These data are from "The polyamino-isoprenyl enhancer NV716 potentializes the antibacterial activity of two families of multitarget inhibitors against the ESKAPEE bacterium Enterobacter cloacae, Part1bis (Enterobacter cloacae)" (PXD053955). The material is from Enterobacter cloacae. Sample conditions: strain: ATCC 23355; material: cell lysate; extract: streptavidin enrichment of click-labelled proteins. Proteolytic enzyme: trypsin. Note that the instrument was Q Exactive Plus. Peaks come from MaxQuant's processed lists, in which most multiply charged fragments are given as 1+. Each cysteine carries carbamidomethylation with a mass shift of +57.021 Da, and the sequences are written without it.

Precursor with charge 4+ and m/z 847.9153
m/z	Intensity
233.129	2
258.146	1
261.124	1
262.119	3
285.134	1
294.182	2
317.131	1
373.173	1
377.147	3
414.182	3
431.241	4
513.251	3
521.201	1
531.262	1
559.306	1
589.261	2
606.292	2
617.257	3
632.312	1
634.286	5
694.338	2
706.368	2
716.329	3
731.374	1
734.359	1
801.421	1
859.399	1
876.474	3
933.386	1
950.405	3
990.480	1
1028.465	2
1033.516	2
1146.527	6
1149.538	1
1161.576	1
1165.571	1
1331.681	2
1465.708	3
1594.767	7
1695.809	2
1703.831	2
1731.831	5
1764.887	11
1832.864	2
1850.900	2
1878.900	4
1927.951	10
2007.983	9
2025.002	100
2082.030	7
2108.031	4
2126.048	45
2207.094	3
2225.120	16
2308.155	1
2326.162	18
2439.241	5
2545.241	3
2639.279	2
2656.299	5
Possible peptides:
- FNDSGIVGCLTVTPYYNRPTQEGLFQHFK (0.99)
Calculated mass: 3387.6346 Da
Precursor error: -0.8 ppm
Share of listed intensity explained: 82%
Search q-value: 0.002
Peak labels: 233.129 -> int. PY-CO | 258.146 -> int. SGI | 261.124 -> int. PY | 262.119 -> b2 | 285.134 -> int. HF | 294.182 -> y2 | 317.131 -> int. VGC | 373.173 -> int. DSGI | 377.147 -> b3 | 431.241 -> y3 | 521.201 -> b5 | 559.306 -> y4 | 606.292 -> a6 | 617.257 -> b6-NH3 | 634.286 -> b6 | 706.368 -> y5 | 716.329 -> b7-NH3 | 801.421 -> y13++ | 876.474 -> y7 | 933.386 -> b9-NH3 | 950.405 -> b9 | 1146.527 -> b11-H2O | 1331.681 -> y11 | 1764.887 -> y14 | 1927.951 -> y15 | 2007.983 -> y16-NH3 | 2025.002 -> y16 | 2108.031 -> y17-H2O | 2126.048 -> y17 | 2207.094 -> y18-H2O | 2225.120 -> y18 | 2308.155 -> y19-H2O | 2326.162 -> y19 | 2439.241 -> y20 | 2639.279 -> y22-NH3 | 2656.299 -> y22